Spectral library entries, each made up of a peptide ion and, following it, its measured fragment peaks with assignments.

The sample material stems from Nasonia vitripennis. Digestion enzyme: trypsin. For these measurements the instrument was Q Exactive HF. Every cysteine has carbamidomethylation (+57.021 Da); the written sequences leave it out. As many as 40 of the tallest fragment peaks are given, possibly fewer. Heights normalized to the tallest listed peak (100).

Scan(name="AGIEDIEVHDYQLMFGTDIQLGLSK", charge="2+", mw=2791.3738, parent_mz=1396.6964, ms2=[
    (234.14, 31, "y(2)"),
    (242.15, 15, "b(3)"),
    (347.23, 16, "y(3)"),
    (404.25, 87, "y(4)"),
    (486.22, 32, "b(5)"),
    (517.33, 69, "y(5)"),
    (571.31, 15, "a(6)"),
    (599.30, 21, "b(6)"),
    (628.37, 20, "y(6)-17"),
    (645.39, 50, "y(6)"),
    (714.33, 15),
    (728.35, 41, "b(7)"),
    (758.48, 67, "y(7)"),
    (827.41, 31, "b(8)"),
    (873.51, 23, "y(8)"),
    (964.47, 56, "b(9)"),
    (974.55, 17, "y(9)"),
    (983.49, 18, "y(17)^2+"),
    (1031.57, 79, "y(10)"),
    (1079.50, 69, "b(10)"),
    (1154.09, 19, "y(20)^2+"),
    (1178.64, 75, "y(11)"),
    (1242.57, 47, "b(11)"),
    (1309.68, 68, "y(12)"),
    (1370.62, 65, "b(12)"),
    (1387.68, 36, "p-18^2+"),
    (1422.77, 43, "y(13)"),
    (1483.71, 71, "b(13)"),
    (1550.82, 25, "y(14)"),
    (1614.75, 69, "b(14)"),
    (1713.89, 44, "y(15)"),
    (1761.82, 51, "b(15)"),
    (1828.92, 55, "y(16)"),
    (1965.96, 100, "y(17)"),
    (2034.92, 45, "b(18)"),
    (2065.05, 30, "y(18)"),
    (2148.00, 29, "b(19)"),
    (2194.09, 21, "y(19)"),
    (2276.05, 25, "b(20)"),
    (2389.13, 21, "b(21)")
])
Estimated probability: 0.99